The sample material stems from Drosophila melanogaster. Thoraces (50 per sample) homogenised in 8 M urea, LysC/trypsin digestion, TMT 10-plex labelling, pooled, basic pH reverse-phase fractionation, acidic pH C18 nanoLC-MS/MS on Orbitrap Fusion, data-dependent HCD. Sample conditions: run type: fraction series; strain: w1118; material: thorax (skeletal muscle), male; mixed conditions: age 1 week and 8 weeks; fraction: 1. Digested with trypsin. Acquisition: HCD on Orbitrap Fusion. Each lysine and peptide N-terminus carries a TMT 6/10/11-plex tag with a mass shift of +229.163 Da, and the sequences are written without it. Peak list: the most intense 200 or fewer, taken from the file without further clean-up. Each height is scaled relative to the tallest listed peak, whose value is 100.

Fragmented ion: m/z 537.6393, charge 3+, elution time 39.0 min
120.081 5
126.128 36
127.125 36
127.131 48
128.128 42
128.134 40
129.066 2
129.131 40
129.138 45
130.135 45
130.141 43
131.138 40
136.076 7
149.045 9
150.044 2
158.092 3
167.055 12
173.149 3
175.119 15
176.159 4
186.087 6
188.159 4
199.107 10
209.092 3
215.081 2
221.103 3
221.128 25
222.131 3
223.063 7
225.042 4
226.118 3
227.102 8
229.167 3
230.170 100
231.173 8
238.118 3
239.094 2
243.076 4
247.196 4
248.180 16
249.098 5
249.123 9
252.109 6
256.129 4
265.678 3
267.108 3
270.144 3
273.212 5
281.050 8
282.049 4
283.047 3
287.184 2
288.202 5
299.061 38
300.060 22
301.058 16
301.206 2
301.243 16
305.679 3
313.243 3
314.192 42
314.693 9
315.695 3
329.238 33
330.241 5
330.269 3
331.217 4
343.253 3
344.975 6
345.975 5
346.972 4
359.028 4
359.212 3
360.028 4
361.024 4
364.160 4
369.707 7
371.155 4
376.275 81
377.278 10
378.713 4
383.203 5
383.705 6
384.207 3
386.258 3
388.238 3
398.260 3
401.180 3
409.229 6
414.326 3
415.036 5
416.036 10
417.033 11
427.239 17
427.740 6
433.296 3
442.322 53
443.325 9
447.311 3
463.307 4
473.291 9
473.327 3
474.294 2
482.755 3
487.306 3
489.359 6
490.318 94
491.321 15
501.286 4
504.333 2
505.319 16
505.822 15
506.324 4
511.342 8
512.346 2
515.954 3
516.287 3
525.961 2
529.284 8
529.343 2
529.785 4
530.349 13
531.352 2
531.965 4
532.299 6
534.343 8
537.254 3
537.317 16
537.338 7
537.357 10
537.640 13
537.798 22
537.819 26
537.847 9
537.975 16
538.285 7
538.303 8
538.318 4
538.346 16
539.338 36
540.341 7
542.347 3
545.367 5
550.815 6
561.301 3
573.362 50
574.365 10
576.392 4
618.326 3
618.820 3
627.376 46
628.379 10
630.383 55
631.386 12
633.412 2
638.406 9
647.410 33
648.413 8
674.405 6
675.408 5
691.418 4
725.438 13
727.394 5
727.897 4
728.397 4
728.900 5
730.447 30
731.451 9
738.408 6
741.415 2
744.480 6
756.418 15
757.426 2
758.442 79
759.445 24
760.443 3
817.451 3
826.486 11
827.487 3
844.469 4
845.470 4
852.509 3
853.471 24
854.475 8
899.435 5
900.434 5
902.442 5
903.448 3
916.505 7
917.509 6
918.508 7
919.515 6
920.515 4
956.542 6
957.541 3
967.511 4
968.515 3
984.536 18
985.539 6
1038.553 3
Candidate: VLMGQPEHNK
How sure: very strong
Theoretical neutral mass: 1609.9016 Da | Share of listed intensity explained: 63% | Cleavages seen: 9 of 9 | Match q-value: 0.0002 | Protein match: LD45758p (MICAL-like, Q9VU34) | Observed mass: 1609.896 Da | Residues the ladder does not order: none
Annotated peaks: reporter = 126.128; reporter = 127.125; reporter = 127.131; reporter = 128.128; reporter = 128.134; reporter = 129.131; reporter = 129.138; reporter = 130.135; reporter = 130.141; reporter = 131.138; internal GQ-CO = 158.092; internal GQ = 186.087; internal PE-CO = 199.107; internal PE-H2O = 209.092; internal QP = 226.118; internal PE = 227.102; intact tag = 230.170; intact tag isotope = 231.173; internal EH-H2O = 249.098; internal HN = 252.109; internal EH = 267.108; a1 = 301.243; y3-NH3++ = 305.679; y3++ = 314.192; y3++ isotope = 314.693; b1 = 329.238; b1 isotope = 330.241; internal PEH = 364.160; y4-H2O++ = 369.707; y1 = 376.275; y1 isotope = 377.278; y4++ = 378.713; a2 = 414.326; y5++ = 427.239; y5++ isotope = 427.740; b2 = 442.322; b2 isotope = 443.325; y2-NH3 = 473.291; y2-NH3 isotope = 474.294; y6-NH3++ = 482.755; y2 = 490.318; y2 isotope = 491.321; precursor-NH3+++ = 531.965; precursor-NH3+++ isotope = 532.299; precursor+++ = 537.640; a3 = 545.367; b8++ = 561.301; b3 = 573.362; b3 isotope = 574.365; b9++ = 618.326; y3 = 627.376; y3 isotope = 628.379; b4 = 630.383; b4 isotope = 631.386; a5 = 730.447; a5 isotope = 731.451; y4-H2O = 738.408; b5-NH3 = 741.415; y4 = 756.418; y4 isotope = 757.426; b5 = 758.442; b5 isotope = 759.445; b5 2nd isotope = 760.443; y5 = 853.471; y5 isotope = 854.475; a7 = 956.542; a7 isotope = 957.541; b7-NH3 = 967.511; b7-NH3 isotope = 968.515; b7 = 984.536; b7 isotope = 985.539; y7 = 1038.553